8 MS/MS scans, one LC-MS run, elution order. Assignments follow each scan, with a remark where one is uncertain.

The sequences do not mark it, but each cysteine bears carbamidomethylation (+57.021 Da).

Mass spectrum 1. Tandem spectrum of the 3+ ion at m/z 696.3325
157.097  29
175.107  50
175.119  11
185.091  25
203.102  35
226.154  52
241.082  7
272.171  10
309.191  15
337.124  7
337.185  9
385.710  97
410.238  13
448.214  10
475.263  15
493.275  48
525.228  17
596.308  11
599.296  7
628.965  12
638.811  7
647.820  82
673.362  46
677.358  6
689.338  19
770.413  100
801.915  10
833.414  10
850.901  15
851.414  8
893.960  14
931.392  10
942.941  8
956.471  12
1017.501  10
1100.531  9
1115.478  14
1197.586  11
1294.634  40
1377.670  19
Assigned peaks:
mz,ion
175.119,y1
448.214,y4
673.362,y6
337.185,y6++
770.413,y7
385.710,y7++
956.471,y9
1100.531,y11
1197.586,y12
599.296,y12++
1294.634,y13
647.820,y13++
850.901,y16++
942.941,y18++
628.965,y18+++
203.102,b2
638.811,y13-H2O++
1377.670,y14-H3PO4
689.338,y14-H3PO4++
801.915,y16-H3PO4++
893.960,y18-H3PO4++
185.091,b2-H2O
175.107,a2
226.154,int PK
410.238,int PSPK
525.228,int PPGSGE
Matches:
1. TTPSPKT(+79.97)PPGSGEPPKSGER 0.99
Modified residues: phosphorylation on T7

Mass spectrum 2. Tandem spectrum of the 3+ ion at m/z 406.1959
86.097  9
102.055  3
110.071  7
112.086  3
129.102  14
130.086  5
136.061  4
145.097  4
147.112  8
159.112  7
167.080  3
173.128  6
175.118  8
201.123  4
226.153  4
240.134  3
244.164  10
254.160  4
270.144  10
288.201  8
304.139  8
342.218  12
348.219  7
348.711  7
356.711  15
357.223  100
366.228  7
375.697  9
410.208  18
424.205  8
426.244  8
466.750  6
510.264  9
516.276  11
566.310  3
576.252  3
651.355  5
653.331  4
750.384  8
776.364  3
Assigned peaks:
mz,ion
147.112,y1
244.164,y2
516.276,y5
653.331,y6
750.384,y7
375.697,y7++
129.102,y1-H2O
130.086,y1-NH3
226.153,y2-H2O
410.208,y8-H3PO4++
466.750,y9-H3PO4++
510.264,y10-H3PO4++
159.112,a2
86.097,imm. L/I
110.071,imm. H
Matches:
1. VSLS(+79.97)PHSANPK 0.99
Modified residues: phosphorylation on S4

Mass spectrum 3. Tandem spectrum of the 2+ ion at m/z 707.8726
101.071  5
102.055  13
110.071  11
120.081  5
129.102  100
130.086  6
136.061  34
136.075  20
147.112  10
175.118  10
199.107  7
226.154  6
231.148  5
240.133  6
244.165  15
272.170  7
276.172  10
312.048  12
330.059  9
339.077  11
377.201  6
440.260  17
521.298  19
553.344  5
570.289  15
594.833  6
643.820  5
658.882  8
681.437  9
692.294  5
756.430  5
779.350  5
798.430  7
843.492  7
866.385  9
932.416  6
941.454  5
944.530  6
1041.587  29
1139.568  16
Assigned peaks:
mz,ion
147.112,y1
244.165,y2
377.201,y6++
941.454,y8
1139.568,y10
570.289,y10++
643.820,y11++
276.172,b2
129.102,y1-H2O
130.086,y1-NH3
226.154,y2-H2O
843.492,y8-H3PO4
944.530,y9-H3PO4
1041.587,y10-H3PO4
521.298,y10-H3PO4++
594.833,y11-H3PO4++
658.882,prec-H3PO4++
120.081,imm. F
Matches:
1. KFPTSTTKIS(+79.97)PK 0.65
2. KFPTSTT(+79.97)KISPK 0.10
3. KFPTS(+79.97)TTKISPK 0.10
4. KFPTST(+79.97)TKISPK 0.05
The peaks do not settle the modification site.

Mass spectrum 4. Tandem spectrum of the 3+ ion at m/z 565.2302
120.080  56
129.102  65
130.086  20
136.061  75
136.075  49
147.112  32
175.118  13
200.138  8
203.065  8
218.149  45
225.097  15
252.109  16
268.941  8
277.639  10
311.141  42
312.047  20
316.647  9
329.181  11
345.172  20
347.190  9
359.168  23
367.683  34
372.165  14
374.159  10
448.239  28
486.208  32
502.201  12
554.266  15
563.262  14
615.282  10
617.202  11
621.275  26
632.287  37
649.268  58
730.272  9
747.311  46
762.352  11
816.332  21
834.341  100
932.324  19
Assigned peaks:
mz,ion
147.112,y1
218.149,y2
347.190,y3
448.239,y4
563.262,y5
932.324,y8
372.165,b3
486.208,b4
649.268,b5
762.352,b6
129.102,y1-H2O
130.086,y1-NH3
200.138,y2-H2O
329.181,y3-H2O
632.287,y6-H3PO4
316.647,y6-H3PO4++
747.311,y7-H3PO4
374.159,y7-H3PO4++
834.341,y8-H3PO4
621.275,a5
203.065,int SD
225.097,int SH
252.109,int HN
502.201,int SHNY
120.080,imm. F
136.075,imm. Y
Matches:
1. FSHNYLSDS(+79.97)DTEAK 0.99
Modified residues: phosphorylation on S9

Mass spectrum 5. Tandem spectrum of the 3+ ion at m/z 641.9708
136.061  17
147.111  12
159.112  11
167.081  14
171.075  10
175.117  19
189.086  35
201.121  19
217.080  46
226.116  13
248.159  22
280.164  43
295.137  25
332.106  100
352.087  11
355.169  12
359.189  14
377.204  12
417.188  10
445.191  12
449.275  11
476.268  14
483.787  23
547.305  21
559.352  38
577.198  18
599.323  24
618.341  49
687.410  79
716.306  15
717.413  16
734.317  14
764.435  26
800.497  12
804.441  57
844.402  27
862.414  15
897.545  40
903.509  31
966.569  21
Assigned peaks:
mz,ion
147.111,y1
248.159,y2
377.204,y3
476.268,y4
547.305,y5
618.341,y6
717.413,y7
804.441,y8
903.509,y9
217.080,b2
332.106,b3
445.191,b4
359.189,y3-H2O
599.323,y12-H3PO4++
189.086,a2
226.116,int PQ
352.087,int PSS(+79.97)
577.198,int PSS(+79.97)PQ
Matches:
1. SEDLPSS(+79.97)PQVSVAAVETK 0.95
Modified residues: phosphorylation on S7

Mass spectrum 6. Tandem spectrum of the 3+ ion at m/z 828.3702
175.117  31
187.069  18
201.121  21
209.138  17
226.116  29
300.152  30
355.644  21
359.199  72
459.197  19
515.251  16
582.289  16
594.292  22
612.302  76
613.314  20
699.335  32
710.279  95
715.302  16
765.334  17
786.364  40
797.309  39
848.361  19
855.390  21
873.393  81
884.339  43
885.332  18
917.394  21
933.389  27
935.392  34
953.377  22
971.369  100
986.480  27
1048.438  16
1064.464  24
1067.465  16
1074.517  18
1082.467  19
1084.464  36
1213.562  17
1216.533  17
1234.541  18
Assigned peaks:
mz,ion
175.117,y1
359.199,y3
710.279,y6
355.644,y6++
797.309,y7
884.339,y8
971.369,y9
1084.464,y10
187.069,b2
300.152,b3
515.251,y5-H3PO4
612.302,y6-H3PO4
699.335,y7-H3PO4
786.364,y8-H3PO4
873.393,y9-H3PO4
986.480,y10-H3PO4
1234.541,b13-H2O
201.121,int IS
Matches:
1. ADLPGSSSTFTTSFISSSPSS(+79.97)PSR 0.75
2. ADLPGSSSTFTTSFISSSPS(+79.97)SPSR 0.15
The peaks do not settle the modification site.

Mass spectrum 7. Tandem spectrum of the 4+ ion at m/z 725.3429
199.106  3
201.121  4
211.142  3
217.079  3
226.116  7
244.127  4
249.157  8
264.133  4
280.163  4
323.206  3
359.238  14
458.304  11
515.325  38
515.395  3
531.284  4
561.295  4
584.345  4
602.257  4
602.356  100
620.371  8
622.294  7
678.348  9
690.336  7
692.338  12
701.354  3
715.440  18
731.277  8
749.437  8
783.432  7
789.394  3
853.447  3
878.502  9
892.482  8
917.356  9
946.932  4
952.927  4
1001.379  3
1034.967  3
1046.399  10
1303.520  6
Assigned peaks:
mz,ion
359.238,y3
458.304,y4
515.325,y5
602.356,y6
715.440,y7
878.502,y8
749.437,y14++
244.127,b2
731.277,b6
917.356,b7
1046.399,b8
584.345,y6-H2O
226.116,b2-H2O
199.106,int PT
201.121,int TV
217.079,int ES
323.206,int PPK
620.371,int PPKPTV
Matches:
1. DKDDQEWESTS(+79.97)PPKPTVYISGVIAR 0.70
2. DKDDQEWES(+79.97)TSPPKPTVYISGVIAR 0.10
3. DKDDQEWEST(+79.97)SPPKPTVYISGVIAR 0.05
The peaks do not settle the modification site.

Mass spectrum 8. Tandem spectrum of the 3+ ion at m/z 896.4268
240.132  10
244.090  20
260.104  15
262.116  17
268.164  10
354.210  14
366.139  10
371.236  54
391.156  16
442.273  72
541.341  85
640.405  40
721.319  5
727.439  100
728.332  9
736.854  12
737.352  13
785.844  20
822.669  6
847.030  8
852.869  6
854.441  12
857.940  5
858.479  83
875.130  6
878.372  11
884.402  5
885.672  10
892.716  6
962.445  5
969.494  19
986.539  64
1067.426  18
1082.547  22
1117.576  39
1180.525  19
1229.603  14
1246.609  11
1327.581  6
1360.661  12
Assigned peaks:
mz,ion
371.236,y3
442.273,y4
541.341,y5
640.405,y6
727.439,y7
858.479,y8
986.539,y9
1117.576,y10
1246.609,y11
1360.661,y12
366.139,b3
1180.525,b10
1327.581,b11
721.319,b12++
785.844,b13++
354.210,y3-NH3
268.164,b3-H3PO4
854.441,b8-H3PO4
1082.547,b10-H3PO4
1229.603,b11-H3PO4
736.854,b13-H3PO4++
244.090,int NE
260.104,int MQ
262.116,int FN
391.156,int FNE
737.352,b13-H3PO4++ M+1
Matches:
1. VVS(+79.97)PEKTMDIFNEMQMSVVAPVR 0.98
Modified residues: phosphorylation on S3

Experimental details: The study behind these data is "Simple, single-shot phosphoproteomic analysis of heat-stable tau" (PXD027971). The study's record names Macaca mulatta and Rattus norvegicus. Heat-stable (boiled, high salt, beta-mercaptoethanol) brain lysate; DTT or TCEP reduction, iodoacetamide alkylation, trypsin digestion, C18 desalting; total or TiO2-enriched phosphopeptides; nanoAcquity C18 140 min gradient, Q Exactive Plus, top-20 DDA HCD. Proteins were proteolysed with trypsin.